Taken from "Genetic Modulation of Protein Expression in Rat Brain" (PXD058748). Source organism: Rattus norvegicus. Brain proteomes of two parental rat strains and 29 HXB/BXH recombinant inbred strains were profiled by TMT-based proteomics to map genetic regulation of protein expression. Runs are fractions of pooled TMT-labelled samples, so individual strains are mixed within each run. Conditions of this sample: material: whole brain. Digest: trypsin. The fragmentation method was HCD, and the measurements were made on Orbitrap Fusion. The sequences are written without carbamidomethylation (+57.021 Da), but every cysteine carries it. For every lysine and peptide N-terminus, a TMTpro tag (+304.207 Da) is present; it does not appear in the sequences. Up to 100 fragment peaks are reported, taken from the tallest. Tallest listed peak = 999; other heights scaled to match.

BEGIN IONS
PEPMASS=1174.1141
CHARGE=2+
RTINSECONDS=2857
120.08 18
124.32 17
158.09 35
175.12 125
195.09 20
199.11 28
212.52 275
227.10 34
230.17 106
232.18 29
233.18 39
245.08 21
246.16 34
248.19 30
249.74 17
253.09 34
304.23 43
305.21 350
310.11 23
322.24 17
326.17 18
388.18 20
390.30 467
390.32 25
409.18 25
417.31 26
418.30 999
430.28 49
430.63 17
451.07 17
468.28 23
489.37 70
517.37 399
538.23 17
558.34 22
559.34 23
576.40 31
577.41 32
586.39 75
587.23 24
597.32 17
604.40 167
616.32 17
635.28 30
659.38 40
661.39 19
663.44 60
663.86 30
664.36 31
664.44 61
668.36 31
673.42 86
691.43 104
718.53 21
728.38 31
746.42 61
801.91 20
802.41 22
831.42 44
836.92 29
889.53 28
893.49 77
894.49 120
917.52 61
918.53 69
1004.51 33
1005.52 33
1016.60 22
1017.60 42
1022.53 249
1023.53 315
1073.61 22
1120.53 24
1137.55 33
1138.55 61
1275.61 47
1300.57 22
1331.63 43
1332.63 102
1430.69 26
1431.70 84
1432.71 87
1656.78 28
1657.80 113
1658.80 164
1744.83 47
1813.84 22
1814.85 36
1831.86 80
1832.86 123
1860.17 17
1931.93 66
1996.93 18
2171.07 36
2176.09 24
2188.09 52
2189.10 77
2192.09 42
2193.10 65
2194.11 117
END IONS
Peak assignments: y1 at 175.12; y2 at 246.16; y4 at 430.28; y5 at 558.34; y6 at 659.38; y7 at 746.42; y8 at 893.49; y9 at 1022.53; y10 at 1137.55; y12 at 1331.63; y13 at 1430.69; b1 at 418.30; b2 at 517.37; b3 at 604.40; b4 at 691.43; b6 at 917.52; b7 at 1016.60; b8 at 1073.61; y1-17 at 158.09; y9-18 at 1004.51; y10-17 at 1120.53; y17-17 at 1813.84; b3-18 at 586.39; b4-18 at 673.42; a1 at 390.30; a2 at 489.37; a3 at 576.40; a4 at 663.44; a6 at 889.53; GH internal at 195.09; PE-28 internal at 199.11; PE internal at 227.10; DE internal at 245.08; HD internal at 253.09; GHD internal at 310.11; PEV internal at 326.17; STQA internal at 388.18; VGHD internal at 409.18; PEVGHD internal at 635.28; immonium F at 120.08; whole tag at 305.21; b6+i at 918.53; y9-18+i at 1005.52; y9+i at 1023.53; y17-17+i at 1814.85
Sequence: LVSSPEVGHDEFSTQALAR
Probability correct: 99%
Explained intensity: 62% | Bond coverage: 16 of 18 | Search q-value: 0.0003 | Source protein: Spectrin beta chain, non-erythrocytic 2 (Sptbn2, Q9QWN8) | Residues: 769-787 | Precursor neutral mass: 2346.214 Da | Residues whose order the peaks leave open: P5-E6, A16-L17